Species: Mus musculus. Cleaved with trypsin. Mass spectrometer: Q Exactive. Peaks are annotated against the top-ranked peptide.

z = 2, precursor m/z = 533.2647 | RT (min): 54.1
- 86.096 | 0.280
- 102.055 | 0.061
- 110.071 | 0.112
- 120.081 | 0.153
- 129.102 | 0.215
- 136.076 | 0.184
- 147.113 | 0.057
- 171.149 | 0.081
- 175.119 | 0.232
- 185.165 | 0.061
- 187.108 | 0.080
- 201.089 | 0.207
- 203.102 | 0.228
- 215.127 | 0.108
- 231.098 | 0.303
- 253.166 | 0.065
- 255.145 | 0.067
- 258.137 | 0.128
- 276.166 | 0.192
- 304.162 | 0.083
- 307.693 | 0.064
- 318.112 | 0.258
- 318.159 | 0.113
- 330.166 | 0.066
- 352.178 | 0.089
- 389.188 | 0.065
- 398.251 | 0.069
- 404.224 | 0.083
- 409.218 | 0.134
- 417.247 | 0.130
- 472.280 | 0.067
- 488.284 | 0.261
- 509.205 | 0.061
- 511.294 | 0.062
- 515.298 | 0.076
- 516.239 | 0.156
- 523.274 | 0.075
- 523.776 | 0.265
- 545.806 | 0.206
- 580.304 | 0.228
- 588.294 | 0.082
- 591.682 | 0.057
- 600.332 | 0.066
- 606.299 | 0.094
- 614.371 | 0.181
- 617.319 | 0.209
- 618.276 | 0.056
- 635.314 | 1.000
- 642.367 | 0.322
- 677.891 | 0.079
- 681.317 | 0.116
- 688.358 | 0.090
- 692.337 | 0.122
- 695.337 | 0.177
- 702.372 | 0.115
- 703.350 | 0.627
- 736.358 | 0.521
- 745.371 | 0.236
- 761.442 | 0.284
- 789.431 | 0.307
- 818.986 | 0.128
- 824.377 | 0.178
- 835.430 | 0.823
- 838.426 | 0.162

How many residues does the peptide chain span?
9 amino acid residues.

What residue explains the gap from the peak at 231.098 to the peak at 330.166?
Difference 99.068, in line with valine (V) (residue mass 99.068).

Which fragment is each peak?
- y1, 175.119
- y3, 409.218
- y5, 635.314
- y5++, 318.159
- y6, 736.358
- y7, 835.430
- b2, 231.098
- b3, 330.166
- a2, 203.102
- imm. E, 102.055
- imm. F, 120.081

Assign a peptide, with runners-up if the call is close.
TEVTPESFR (98%)

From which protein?
Collagen alpha-1(XII) chain (Col12a1, Q60847), residues 1664 to 1672.

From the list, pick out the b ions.
b2 and b3.

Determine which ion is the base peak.
m/z: 635.314 | Ion: y5 | Description: the last 5 residues (PESFR), charge 1+